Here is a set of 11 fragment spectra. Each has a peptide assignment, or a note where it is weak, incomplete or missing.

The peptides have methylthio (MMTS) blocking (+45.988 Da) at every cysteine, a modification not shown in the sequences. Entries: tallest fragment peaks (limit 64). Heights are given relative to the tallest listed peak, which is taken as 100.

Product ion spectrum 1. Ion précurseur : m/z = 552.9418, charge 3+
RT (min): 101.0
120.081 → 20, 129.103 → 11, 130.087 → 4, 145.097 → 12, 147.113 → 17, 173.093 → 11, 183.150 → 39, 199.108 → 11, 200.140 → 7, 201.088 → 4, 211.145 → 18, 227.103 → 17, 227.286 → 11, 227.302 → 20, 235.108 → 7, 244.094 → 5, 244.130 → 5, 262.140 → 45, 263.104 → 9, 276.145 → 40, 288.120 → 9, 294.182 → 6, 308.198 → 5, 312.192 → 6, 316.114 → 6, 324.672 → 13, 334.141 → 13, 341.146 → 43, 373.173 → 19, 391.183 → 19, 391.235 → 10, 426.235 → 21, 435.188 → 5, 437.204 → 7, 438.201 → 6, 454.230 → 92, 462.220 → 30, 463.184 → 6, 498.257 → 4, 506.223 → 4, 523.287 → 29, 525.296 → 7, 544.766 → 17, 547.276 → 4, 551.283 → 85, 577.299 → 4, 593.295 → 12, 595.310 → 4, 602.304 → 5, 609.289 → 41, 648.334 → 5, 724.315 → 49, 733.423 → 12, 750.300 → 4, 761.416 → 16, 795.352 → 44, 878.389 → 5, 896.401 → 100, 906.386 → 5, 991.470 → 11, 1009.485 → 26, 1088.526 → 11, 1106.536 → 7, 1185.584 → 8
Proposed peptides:
#1 PENLPPLTADFAEDK [99%]
Elemental formula: C74H113N17O26 | Theoretical neutral mass: 1655.8043 Da | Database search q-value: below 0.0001 | Protein match: Albumin (ALB, P02769) | Position in protein: 322-336 | Specificity: one end was not made by the enzyme
Assigned peaks:
y(1)	147.113
y(2)	262.140
y(3)	391.183
y(4)	462.220
y(5)	609.289
y(6)	724.315
y(7)	795.352
y(8)	896.401
y(9)	1009.485
y(10)	1106.536
y(11)++	602.304
b(2)	227.103
b(3)	341.146
b(4)	454.230
b(5)	551.283
b(6)	648.334
b(7)	761.416
y(1)-H2O	129.103
y(1)-NH3	130.087
y(2)-H2O	244.130
y(3)-H2O	373.173
y(8)-H2O	878.389
y(9)-H2O	991.470
y(10)-H2O	1088.526
y(10)-H2O++	544.766
y(11)-H2O	1185.584
y(11)-H2O++	593.295
b(4)-NH3	437.204
a(2)	199.108
a(4)	426.235
a(5)	523.287
a(7)	733.423
int TA-CO	145.097
int TA	173.093
int LP-CO	183.150
int AE	201.088
int LP	211.145
int DF-CO	235.108
int EN	244.094
int DF	263.104
int TAD	288.120
int PLT-H2O	294.182
int LPP	308.198
int PLT	312.192
int AED	316.114
int ADF	334.141
int TADF	435.188
int DFAE	463.184
int PLTAD	498.257
int PPLTAD	595.310
imm F	120.081

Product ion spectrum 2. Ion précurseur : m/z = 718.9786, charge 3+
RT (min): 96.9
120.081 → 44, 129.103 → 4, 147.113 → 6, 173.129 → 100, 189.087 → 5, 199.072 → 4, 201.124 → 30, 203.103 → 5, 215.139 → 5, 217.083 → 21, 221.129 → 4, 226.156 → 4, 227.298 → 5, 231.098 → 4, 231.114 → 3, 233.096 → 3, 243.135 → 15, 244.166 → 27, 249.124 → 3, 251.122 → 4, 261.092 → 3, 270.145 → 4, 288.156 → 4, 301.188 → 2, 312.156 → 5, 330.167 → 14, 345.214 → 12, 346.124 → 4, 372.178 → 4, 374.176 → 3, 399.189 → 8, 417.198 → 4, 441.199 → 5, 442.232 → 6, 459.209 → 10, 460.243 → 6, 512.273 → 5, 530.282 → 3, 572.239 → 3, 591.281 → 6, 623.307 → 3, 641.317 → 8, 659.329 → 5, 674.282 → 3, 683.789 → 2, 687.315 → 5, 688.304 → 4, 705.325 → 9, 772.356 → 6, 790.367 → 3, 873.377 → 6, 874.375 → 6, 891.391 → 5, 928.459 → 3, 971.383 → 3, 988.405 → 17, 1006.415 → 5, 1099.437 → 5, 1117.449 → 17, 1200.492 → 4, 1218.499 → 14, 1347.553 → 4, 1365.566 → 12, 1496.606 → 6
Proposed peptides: unassigned

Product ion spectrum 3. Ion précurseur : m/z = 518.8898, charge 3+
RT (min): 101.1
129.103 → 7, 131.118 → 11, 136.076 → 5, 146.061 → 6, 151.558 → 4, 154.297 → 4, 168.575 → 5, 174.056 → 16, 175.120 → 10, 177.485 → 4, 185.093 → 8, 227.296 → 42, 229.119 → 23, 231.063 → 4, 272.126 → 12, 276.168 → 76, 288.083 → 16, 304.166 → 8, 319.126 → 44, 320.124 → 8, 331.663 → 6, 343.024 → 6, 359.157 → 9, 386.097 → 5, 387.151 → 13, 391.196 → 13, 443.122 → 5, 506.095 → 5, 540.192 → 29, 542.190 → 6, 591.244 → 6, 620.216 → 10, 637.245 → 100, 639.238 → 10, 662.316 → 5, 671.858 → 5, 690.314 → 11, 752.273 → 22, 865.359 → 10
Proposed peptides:
#1 LW(+3.99)DDGVIDPCDTR [85%]
Elemental formula: C64H99N17O24S2 | Theoretical neutral mass: 1553.6490 Da | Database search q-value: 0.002
Assigned peaks:
y(1)	175.120
y(2)	276.168
y(3)	391.196
y(4)	540.192
y(5)	637.245
y(5)++	319.126
y(6)	752.273
y(7)	865.359
b(2)	304.166
b(5)	591.244
b(6)	690.314
y(5)-NH3	620.216
a(6)	662.316
int ID	229.119
int DD	231.063
int DGV	272.126
int DDG	288.083
int DDGV	387.151

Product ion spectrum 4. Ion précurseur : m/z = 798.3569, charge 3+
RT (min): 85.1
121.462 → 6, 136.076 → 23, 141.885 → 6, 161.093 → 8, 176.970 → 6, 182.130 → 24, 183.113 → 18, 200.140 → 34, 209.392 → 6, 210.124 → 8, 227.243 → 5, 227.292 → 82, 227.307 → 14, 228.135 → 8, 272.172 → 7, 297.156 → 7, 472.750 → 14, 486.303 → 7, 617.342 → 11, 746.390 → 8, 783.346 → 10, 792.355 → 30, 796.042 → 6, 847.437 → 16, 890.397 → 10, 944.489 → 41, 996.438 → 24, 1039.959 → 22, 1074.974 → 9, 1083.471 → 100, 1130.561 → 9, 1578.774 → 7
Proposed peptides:
#1 QVSSPDVDYSYGEPTEMLTPR, carrying a sodium ion in place of a proton (+21.982 Da) at an undetermined site [90%]
Protein match: Sucrose-phosphate synthase 1 (SPS1, Q94BT0) | Position in protein: 221-241
Assigned peaks:
y(2)	272.172
y(4)	486.303
y(5)	617.342
y(6)	746.390
y(7)	847.437
y(8)	944.489
y(8)++	472.750
y(13)++	783.346
y(15)++	890.397
y(17)++	996.438
y(18)++	1039.959
y(19)++	1083.471
b(2)	228.135
y(19)-NH3++	1074.974
b(2)-H2O	210.124
b(3)-H2O	297.156
a(2)	200.140
parent-H2O+++	792.355
imm Y	136.076

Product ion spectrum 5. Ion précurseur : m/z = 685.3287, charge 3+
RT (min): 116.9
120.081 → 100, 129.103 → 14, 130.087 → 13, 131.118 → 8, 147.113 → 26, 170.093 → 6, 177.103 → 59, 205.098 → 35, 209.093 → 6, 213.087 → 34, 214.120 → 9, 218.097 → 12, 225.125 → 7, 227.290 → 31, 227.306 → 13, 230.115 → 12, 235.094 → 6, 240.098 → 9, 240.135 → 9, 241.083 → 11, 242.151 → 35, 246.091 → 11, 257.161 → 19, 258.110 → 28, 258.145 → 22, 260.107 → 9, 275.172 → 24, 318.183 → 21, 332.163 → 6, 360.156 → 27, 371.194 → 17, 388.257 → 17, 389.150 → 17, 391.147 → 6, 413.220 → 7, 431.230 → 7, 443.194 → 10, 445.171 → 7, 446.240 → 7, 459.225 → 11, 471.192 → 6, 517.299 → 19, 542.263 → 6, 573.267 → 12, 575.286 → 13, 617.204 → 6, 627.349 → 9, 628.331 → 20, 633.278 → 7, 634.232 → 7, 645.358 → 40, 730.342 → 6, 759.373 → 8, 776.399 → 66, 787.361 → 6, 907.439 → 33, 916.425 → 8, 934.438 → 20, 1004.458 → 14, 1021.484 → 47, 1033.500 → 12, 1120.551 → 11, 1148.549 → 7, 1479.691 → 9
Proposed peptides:
#1 GFLQQ(+0.98)PDFVNMMQEIQK [95%]
#2 GFLQ(+0.98)QPDFVNMMQEIQK [5%]
Too few site-determining ions to place the modification firmly.
Elemental formula: C91H140N22O28S2 | Theoretical neutral mass: 2052.9649 Da | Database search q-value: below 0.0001
Assigned peaks under the best match:
y(1)	147.113
y(2)	275.172
y(3)	388.257
y(4)	517.299
y(5)	645.358
y(6)	776.399
y(7)	907.439
y(8)	1021.484
y(9)	1120.551
y(12)	1479.691
b(2)	205.098
b(3)	318.183
b(4)	446.240
b(5)	575.286
b(7)	787.361
b(8)	934.438
b(9)	1033.500
y(1)-H2O	129.103
y(1)-NH3	130.087
y(2)-H2O	257.161
y(2)-NH3	258.145
y(5)-H2O	627.349
y(5)-NH3	628.331
y(6)-NH3	759.373
y(8)-NH3	1004.458
b(8)-H2O	916.425
a(2)	177.103
int PD	213.087
int VN	214.120
int NM-CO	218.097
int QQ(+0.98)-CO	230.115
int LQ	242.151
int NM	246.091
int QQ(+0.98)	258.110
int MQ	260.107
int PDF	360.156
int LQQ(+0.98)	371.194
int MQE	389.150
int MMQ	391.147
int PDFV	459.225
int PDFVN	573.267
imm F	120.081

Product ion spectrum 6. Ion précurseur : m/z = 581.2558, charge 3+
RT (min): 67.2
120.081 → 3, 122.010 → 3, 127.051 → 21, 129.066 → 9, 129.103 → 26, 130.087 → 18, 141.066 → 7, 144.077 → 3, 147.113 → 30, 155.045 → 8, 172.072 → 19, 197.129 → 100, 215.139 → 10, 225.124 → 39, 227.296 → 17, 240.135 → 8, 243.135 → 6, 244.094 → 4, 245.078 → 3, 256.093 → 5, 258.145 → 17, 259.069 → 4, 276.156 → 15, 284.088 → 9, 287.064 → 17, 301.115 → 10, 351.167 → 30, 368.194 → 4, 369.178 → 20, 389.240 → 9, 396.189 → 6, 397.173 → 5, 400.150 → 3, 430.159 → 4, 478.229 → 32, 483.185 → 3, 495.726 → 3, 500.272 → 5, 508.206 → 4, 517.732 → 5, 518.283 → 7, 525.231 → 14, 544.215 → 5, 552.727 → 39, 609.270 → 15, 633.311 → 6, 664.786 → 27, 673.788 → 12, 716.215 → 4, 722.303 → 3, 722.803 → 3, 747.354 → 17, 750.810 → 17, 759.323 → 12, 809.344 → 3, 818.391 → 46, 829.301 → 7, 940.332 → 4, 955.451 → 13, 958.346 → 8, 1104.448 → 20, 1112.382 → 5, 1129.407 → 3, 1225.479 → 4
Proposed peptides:
#1 (-18.01)-ELGNEICHANDELEK [75%]
Assigned peaks:
y(1)	147.113
y(2)	276.156
y(3)	389.240
y(4)	518.283
y(5)	633.311
y(6)	747.354
y(7)	818.391
y(8)	955.451
y(8)++	478.229
y(9)	1104.448
y(9)++	552.727
y(10)++	609.270
y(11)++	673.788
y(13)++	759.323
b(2)	225.124
b(4)	396.189
b(5)	525.231
y(1)-H2O	129.103
y(1)-NH3	130.087
y(2)-H2O	258.145
y(4)-H2O	500.272
y(9)-NH3++	544.215
y(11)-H2O++	664.786
y(12)-NH3++	722.303
y(13)-NH3++	750.810
b(5)-NH3	508.206
a(2)	197.129
a(4)	368.194
int GN-CO	144.077
int GN	172.072
int EI-CO	215.139
int EI	243.135
int NE	244.094
int DE	245.078
int CH-CO	259.069
int CH	287.064
int GNE	301.115
int ICH	400.150
int ANDE	430.159
y(12)-NH3++ 13C	722.803

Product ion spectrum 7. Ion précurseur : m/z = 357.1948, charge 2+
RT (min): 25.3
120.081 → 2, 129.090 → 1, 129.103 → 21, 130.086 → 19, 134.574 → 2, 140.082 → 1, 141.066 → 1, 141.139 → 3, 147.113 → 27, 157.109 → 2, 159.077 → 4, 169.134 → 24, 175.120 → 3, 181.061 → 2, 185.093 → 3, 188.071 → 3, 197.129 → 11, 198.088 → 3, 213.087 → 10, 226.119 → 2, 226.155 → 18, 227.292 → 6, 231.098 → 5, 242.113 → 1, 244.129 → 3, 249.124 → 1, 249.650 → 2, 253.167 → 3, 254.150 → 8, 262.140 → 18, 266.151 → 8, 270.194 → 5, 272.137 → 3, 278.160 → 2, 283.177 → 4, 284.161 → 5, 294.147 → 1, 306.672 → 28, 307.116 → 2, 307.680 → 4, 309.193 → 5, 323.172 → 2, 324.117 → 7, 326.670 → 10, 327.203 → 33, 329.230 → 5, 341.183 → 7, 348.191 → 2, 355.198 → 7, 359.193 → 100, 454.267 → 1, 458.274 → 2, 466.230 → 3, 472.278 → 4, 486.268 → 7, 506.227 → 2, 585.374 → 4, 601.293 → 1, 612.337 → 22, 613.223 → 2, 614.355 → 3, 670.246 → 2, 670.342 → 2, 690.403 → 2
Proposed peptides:
#1 TGT(-18.01)IPDK [85%]
Elemental formula: C31H52N8O11 | Theoretical neutral mass: 712.3756 Da | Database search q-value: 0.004 | Protein match: S-adenosylmethionine synthase 3 (METK3, Q9SJL8) | Position in protein: 325-331
Assigned peaks:
y(1)	147.113
y(2)	262.140
y(3)	359.193
y(4)	472.278
y(5)++	278.160
y(6)	612.337
y(6)++	306.672
b(2)	159.077
b(3)	242.113
b(4)	355.198
y(1)-H2O	129.103
y(1)-NH3	130.086
y(2)-H2O	244.129
y(3)-H2O	341.183
y(4)-H2O	454.267
b(2)-H2O	141.066
a(4)	327.203
parent-H2O++	348.191
int T(-18.01)I-CO	169.134
int PD-CO	185.093
int T(-18.01)I	197.129
int PD	213.087
int GT(-18.01)I	254.150

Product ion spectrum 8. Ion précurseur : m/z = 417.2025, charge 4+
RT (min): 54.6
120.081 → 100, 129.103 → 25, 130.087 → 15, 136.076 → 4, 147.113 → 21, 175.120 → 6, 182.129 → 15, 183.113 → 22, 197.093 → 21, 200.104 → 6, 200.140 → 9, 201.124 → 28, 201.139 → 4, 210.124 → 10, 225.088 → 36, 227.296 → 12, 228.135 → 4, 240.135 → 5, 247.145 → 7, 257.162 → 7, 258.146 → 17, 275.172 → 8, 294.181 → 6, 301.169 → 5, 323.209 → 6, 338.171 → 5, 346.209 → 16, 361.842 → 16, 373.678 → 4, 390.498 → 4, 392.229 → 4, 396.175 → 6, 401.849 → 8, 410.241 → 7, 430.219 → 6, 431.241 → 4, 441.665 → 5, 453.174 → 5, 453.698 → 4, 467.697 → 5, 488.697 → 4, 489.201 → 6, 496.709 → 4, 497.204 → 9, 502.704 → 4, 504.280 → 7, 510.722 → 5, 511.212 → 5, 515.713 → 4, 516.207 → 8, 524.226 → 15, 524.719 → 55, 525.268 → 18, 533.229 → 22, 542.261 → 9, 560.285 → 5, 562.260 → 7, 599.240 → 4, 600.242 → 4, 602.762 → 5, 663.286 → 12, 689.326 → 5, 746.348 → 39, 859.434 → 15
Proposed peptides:
#1 QVLSDLQENPSAAQK with a potassium ion in place of a proton (+37.956 Da) (unlocalised) [90%]
Assigned peaks:
y(1)	147.113
y(2)	275.172
y(3)	346.209
y(5)	504.280
y(6)++	301.169
y(10)++	562.260
y(12)++	663.286
b(2)	228.135
y(1)-H2O	129.103
y(1)-NH3	130.087
y(2)-H2O	257.162
y(2)-NH3	258.146
y(9)-H2O++	496.709
y(9)-NH3++	497.204
b(2)-H2O	210.124
b(3)-H2O	323.209
b(4)-H2O	410.241
b(5)-H2O	525.268
a(2)	200.140

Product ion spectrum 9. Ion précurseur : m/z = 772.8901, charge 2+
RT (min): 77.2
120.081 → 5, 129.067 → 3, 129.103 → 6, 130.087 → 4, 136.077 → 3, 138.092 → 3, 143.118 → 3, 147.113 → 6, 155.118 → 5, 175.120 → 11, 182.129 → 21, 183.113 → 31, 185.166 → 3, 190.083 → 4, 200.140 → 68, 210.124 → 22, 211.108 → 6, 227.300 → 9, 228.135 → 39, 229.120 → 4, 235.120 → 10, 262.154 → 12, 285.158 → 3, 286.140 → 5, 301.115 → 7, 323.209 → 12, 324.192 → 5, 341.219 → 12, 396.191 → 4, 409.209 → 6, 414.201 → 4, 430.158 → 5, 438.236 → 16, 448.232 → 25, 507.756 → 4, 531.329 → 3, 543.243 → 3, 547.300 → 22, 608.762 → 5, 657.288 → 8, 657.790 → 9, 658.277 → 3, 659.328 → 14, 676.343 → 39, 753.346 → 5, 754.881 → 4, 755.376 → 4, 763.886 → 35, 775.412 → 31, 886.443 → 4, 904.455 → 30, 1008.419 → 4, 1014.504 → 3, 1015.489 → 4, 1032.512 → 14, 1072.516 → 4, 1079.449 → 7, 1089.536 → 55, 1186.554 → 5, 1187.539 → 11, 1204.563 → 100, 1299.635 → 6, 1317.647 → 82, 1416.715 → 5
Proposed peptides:
#1 QVLN(+0.98)GQEVEVWSR [99%]
Elemental formula: C67H105N19O23 | Theoretical neutral mass: 1543.7631 Da | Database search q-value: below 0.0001
Assigned peaks:
y(1)	175.120
y(2)	262.154
y(3)	448.232
y(4)	547.300
y(5)	676.343
y(6)	775.412
y(7)	904.455
y(8)	1032.512
y(9)	1089.536
y(10)	1204.563
y(11)	1317.647
y(11)++	659.328
y(12)	1416.715
b(2)	228.135
b(3)	341.219
y(7)-H2O	886.443
y(8)-H2O	1014.504
y(8)-NH3	1015.489
y(8)-H2O++	507.756
y(9)-NH3	1072.516
y(10)-H2O	1186.554
y(10)-NH3	1187.539
y(11)-H2O	1299.635
b(2)-H2O	210.124
b(2)-NH3	211.108
b(3)-H2O	323.209
b(3)-NH3	324.192
b(4)-H2O	438.236
b(7)-NH3	753.346
a(2)	200.140
parent-H2O++	763.886
int LN(+0.98)	229.120
int LN(+0.98)G	286.140
int N(+0.98)GQ	301.115
int LN(+0.98)GQ	414.201
int N(+0.98)GQE	430.158

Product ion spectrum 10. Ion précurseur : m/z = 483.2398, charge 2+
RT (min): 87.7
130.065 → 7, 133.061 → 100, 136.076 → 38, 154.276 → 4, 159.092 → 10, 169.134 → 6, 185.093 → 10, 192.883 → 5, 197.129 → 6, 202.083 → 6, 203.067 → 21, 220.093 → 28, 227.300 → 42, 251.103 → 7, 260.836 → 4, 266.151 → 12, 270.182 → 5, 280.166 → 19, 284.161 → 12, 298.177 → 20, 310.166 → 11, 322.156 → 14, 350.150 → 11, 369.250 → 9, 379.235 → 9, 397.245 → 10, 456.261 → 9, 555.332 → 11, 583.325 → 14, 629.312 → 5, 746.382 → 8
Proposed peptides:
#1 VPSIWYSN [99%]
Elemental formula: C46H64N10O13 | Theoretical neutral mass: 964.4654 Da | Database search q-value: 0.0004 | Specificity: one end was not made by the enzyme
Assigned peaks:
y(1)	133.061
y(2)	220.093
b(2)	197.129
b(3)	284.161
b(4)	397.245
b(5)	583.325
b(6)	746.382
y(2)-H2O	202.083
y(2)-NH3	203.067
b(3)-H2O	266.151
b(4)-H2O	379.235
a(2)	169.134
a(4)	369.250
a(5)	555.332
int PS	185.093
int YS	251.103
int PSI-H2O	280.166
int PSI	298.177
int WY-CO	322.156
int WY	350.150
imm Y	136.076
imm W	159.092

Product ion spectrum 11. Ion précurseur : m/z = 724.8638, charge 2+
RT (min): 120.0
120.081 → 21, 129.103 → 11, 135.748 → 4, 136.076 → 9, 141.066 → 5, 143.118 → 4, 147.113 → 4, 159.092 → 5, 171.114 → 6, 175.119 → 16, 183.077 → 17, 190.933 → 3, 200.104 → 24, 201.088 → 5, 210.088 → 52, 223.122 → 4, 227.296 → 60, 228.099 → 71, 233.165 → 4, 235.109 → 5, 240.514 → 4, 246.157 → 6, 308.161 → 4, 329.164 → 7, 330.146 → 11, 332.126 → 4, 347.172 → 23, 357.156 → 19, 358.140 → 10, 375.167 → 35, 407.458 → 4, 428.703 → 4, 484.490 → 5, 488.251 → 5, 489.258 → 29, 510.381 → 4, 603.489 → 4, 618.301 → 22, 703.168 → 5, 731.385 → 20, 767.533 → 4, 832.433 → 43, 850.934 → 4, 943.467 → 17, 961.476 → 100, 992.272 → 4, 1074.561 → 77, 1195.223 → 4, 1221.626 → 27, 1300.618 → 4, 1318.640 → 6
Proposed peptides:
#1 (+26.02)-NSFIETLEGWAR [85%]
Theoretical neutral mass: 1447.7096 Da | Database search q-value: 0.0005
Assigned peaks:
y(1)	175.119
y(2)	246.157
y(4)	489.258
y(5)	618.301
y(6)	731.385
y(7)	832.433
y(8)	961.476
y(9)	1074.561
y(10)	1221.626
b(1)	141.066
b(2)	228.099
b(3)	375.167
b(4)	488.251
y(8)-H2O	943.467
b(2)-H2O	210.088
b(3)-H2O	357.156
b(3)-NH3	358.140
a(2)	200.104
a(3)	347.172
int SF	235.109
imm F	120.081
imm W	159.092

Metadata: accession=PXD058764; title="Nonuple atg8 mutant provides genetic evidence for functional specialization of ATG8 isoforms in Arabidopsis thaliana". The sample derives from Arabidopsis thaliana. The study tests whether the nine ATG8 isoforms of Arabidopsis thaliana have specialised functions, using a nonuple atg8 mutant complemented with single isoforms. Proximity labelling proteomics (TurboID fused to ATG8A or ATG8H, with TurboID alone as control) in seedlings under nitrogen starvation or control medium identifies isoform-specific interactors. Digestion protease: trypsin. Peptides were fragmented with HCD and the spectra were recorded on Orbitrap Exploris 480.